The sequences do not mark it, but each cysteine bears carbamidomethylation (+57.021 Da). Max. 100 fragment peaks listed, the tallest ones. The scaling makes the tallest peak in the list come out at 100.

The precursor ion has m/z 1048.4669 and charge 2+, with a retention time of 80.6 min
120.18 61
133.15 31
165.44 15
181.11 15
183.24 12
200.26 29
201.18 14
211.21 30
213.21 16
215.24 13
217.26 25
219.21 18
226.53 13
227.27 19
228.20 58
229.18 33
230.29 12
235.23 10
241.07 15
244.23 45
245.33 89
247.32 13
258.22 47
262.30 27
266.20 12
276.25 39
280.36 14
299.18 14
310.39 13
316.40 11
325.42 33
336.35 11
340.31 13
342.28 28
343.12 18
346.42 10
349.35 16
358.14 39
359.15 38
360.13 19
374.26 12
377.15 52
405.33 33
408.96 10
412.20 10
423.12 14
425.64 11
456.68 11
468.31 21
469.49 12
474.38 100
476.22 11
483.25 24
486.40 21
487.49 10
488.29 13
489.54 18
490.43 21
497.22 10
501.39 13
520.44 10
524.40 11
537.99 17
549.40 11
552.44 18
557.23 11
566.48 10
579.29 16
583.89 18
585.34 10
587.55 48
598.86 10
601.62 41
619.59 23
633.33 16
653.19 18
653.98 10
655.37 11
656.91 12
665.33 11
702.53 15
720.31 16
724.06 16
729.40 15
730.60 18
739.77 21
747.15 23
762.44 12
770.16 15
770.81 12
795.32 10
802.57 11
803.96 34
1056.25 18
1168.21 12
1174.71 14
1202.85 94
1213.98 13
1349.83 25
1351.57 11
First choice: VFVHGDDLDGFFQEIDEN, probability 0.99
Modifications: none
Elemental formula: C94H130N22O33
Bonds covered: 10 of 17
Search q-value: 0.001
Source protein: Retinaldehyde-binding protein 1 (Rlbp1, Q9Z275)
Precursor neutral mass: 2094.919 Da
Labelled peaks:
m/z 120.18: imm. F
m/z 133.15: y1
m/z 219.21: a2
m/z 247.32: b2
m/z 262.30: y2
m/z 346.42: b3
m/z 377.15: y3
m/z 483.25: b4
m/z 490.43: y4
m/z 655.37: b6
m/z 729.40: y6-18
m/z 803.96: b14^2
m/z 1202.85: b11
m/z 1349.83: b12

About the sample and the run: This sample is of Mus musculus origin. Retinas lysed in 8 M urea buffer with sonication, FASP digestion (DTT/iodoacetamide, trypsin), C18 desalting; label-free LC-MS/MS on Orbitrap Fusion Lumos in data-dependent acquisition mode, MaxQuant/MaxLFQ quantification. The sample: material: retina; genotype: RhoP23H/WT heterozygous; health: retinitis pigmentosa model (autosomal dominant). Protease for the digest: trypsin. Spectra were recorded on Orbitrap Fusion Lumos using HCD fragmentation. The fragment scans are low resolution (about ±0.5 m/z).